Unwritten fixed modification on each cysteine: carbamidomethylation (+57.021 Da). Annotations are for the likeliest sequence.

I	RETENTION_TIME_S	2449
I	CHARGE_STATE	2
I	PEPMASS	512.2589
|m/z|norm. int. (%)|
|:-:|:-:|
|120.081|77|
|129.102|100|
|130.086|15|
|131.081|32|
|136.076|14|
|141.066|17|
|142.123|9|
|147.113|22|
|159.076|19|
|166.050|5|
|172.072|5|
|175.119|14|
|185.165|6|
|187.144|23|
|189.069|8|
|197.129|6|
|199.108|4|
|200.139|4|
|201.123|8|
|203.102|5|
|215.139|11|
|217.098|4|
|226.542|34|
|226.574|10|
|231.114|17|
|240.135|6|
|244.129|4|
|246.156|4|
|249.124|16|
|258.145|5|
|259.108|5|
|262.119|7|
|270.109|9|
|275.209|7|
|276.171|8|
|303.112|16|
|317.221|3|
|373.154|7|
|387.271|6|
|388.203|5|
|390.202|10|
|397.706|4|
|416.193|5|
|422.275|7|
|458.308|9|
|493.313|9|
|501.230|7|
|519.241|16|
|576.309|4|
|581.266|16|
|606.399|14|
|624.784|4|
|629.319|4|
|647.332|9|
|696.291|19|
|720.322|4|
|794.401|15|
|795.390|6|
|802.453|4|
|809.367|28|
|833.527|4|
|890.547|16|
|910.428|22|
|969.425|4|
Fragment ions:
- 175.119: y1
- 581.266: y4
- 696.291: y5
- 809.367: y6
- 910.428: y7
- 215.139: b2
- 197.129: b2-H2O
- 187.144: a2
- 136.076: imm(Y)
Match: ITLDYNER
Assignment confidence: 99%
Elemental formula: C44H70N12O16
Monoisotopic mass: 1022.5033 Da
Precursor error: -0.0 ppm
Cleavages seen: 5 of 7
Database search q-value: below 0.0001
Specificity: one end was not made by the enzyme

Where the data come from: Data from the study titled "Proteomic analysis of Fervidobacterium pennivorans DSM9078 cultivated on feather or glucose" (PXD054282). The sample originates from Fervidobacterium pennivorans DSM 9078. Experimental condition: strain: DSM 9078; genome: CP003260. Proteins were subjected to digestion with trypsin. The spectra were recorded on Orbitrap Exploris 480.